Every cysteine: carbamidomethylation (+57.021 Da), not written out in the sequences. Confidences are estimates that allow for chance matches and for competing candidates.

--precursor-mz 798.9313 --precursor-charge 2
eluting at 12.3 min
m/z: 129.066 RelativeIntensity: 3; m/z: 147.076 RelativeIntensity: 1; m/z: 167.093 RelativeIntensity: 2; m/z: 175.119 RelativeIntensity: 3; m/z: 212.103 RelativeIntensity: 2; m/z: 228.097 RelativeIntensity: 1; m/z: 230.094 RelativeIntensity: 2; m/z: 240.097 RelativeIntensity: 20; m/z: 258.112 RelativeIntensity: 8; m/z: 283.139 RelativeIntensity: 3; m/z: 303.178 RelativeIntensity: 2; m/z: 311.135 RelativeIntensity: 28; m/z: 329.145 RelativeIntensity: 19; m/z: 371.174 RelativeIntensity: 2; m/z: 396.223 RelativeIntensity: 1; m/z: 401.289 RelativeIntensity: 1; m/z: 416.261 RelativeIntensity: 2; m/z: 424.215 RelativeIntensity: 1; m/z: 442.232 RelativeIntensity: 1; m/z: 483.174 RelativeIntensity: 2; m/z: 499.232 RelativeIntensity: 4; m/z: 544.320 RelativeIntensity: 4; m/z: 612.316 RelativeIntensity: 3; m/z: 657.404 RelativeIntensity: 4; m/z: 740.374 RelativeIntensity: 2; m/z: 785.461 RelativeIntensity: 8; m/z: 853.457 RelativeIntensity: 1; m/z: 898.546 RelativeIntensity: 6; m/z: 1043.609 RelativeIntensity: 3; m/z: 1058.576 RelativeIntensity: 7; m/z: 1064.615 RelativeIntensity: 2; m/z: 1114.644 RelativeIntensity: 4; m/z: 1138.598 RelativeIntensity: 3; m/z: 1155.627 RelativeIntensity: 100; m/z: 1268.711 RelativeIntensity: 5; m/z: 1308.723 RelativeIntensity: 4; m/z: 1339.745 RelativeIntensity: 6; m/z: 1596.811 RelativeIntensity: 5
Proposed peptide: EQALPCIQIQLQR
Estimated confidence: 99%
Competing matches: none in contention
Modified residues: only the fixed ones
Formula: C68H117N21O21S
Intensity explained: 84%
Bonds covered: 11 of 12
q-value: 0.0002
Precursor neutral mass: 1595.848 Da
Fragment ions: 175.119 y1 | 240.097 b2-H2O | 303.178 y2 | 311.135 b3-H2O | 329.145 b3 | 371.174 internal LPC | 416.261 y3 | 424.215 b4-H2O | 442.232 b4 | 499.232 internal PCIQ | 544.320 y4 | 612.316 internal PCIQI | 657.404 y5 | 740.374 internal PCIQIQ | 785.461 y6 | 898.546 y7 | 1058.576 y8 | 1138.598 y9-NH3 | 1155.627 y9 | 1268.711 y10 | 1339.745 y11

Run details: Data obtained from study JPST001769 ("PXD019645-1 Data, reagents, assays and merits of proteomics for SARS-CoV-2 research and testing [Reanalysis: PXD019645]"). The proteins were cleaved with trypsin. The instrument in this experiment was Orbitrap Fusion Lumos.